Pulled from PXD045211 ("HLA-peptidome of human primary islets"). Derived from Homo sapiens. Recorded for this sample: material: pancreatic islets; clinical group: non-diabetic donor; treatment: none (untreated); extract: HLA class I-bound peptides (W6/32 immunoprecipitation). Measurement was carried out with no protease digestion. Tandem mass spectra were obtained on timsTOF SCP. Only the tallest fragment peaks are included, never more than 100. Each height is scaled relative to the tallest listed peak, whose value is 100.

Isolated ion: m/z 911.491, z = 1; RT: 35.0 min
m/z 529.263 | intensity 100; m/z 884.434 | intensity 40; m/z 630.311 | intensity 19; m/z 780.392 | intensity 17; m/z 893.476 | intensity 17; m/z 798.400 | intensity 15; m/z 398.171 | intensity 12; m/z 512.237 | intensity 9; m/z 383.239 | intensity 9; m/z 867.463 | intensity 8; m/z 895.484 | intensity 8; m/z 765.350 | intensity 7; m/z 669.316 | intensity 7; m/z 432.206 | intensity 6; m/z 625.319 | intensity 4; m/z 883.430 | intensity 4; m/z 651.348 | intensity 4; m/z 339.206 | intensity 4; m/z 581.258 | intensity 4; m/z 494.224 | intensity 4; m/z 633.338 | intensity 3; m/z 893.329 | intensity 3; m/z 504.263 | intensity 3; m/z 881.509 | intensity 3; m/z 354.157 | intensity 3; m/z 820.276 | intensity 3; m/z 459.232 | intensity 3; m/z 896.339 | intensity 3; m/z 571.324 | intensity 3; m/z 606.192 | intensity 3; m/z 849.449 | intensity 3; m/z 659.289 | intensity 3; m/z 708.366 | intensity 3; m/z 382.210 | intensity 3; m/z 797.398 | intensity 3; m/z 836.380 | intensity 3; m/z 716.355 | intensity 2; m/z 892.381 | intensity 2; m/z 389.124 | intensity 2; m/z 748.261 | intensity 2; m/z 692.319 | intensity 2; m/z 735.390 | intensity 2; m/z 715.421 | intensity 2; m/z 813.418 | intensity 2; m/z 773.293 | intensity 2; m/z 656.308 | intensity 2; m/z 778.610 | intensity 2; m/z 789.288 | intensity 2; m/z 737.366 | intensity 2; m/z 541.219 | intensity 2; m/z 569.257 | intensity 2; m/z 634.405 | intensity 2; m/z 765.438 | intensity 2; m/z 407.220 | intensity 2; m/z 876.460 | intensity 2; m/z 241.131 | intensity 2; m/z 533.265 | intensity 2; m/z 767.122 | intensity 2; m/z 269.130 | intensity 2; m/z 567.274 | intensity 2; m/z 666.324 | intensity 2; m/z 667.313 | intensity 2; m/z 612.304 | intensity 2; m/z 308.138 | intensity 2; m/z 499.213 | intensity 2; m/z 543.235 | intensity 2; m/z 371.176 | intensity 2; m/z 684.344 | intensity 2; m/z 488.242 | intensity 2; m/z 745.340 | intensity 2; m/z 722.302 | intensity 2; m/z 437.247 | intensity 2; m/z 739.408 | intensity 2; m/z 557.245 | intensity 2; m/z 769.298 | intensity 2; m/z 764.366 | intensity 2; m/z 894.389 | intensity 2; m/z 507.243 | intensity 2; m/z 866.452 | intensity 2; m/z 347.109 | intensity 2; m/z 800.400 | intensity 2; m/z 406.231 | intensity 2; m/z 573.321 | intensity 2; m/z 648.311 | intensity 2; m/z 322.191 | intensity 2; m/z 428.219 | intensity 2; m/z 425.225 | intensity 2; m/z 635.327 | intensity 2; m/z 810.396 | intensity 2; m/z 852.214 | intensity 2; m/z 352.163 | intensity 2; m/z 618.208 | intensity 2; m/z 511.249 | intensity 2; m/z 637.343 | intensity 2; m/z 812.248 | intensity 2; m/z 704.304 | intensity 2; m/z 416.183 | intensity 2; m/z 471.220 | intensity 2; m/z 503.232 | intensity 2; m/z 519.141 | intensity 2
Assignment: IPATPGNEI (0.99)
Molecular formula: C40H66N10O14; Matched intensity: 44%; Protein match: GMP synthase [glutamine-hydrolyzing] (GMPS, P49915); Position in protein: 649-657
Marked peaks: 269.130 int PGN | 398.171 int PGNE | 432.206 y4 | 511.249 y5-H2O | 512.237 y5-NH3 | 529.263 y5 | 612.304 y6-H2O | 630.311 y6 | 633.338 b7-H2O | 651.348 b7 | 780.392 b8 | 798.400 y8 | 893.476 precursor-H2O